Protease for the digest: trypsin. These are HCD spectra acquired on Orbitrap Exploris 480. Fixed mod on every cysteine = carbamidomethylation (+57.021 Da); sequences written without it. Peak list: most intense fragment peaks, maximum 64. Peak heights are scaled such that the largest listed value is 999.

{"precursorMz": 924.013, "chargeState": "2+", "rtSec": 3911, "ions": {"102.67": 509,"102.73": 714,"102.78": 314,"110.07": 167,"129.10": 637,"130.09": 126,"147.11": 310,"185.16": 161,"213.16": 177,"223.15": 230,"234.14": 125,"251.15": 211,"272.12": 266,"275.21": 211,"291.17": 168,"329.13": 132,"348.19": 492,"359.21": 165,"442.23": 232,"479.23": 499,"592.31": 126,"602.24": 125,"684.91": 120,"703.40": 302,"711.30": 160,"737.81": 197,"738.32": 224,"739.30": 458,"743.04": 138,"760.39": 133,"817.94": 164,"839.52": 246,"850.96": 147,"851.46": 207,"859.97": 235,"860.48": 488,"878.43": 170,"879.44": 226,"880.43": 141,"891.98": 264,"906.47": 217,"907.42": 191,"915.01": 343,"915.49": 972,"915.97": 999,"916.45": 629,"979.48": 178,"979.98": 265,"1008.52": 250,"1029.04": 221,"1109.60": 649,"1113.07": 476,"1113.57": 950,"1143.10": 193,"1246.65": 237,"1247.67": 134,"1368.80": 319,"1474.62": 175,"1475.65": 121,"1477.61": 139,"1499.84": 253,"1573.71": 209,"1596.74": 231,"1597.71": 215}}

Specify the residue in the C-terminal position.
Lysine, written K.

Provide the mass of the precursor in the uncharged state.
It is 1846.011 Da, since (m/z − 1.00728) × 2 gives that value.

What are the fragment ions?
915.49	precursor-17^2
129.10	y1-18
479.23	y5
348.19	y4
915.01	precursor-18^2
1368.80	b12
147.11	y1
703.40	y13^2
1499.84	b13
1008.52	y10
839.52	b7
442.23	b4
851.46	b16^2 iso1
213.16	b2
291.17	y3
817.94	y15^2
185.16	a2
850.96	b16^2
592.31	y6
130.09	y1-17
234.14	y2
684.91	b12^2

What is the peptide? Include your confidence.
VLNDIKRPFTAIMGGSK (almost certain)

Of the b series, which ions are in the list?
b2, b4, b7, b12, b13 and b16.

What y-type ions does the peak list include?
y1, y2, y3, y4, y5, y6, y10, y13 and y15.

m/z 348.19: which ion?
mz=348.19; ion=y4; description=the last 4 residues (GGSK), charge 1+

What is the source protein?
Phosphoglycerate kinase (pgk, A0A7J5JCB5, Bacteroides thetaiotaomicron), residues 205 to 221 (shared; other genes: 2).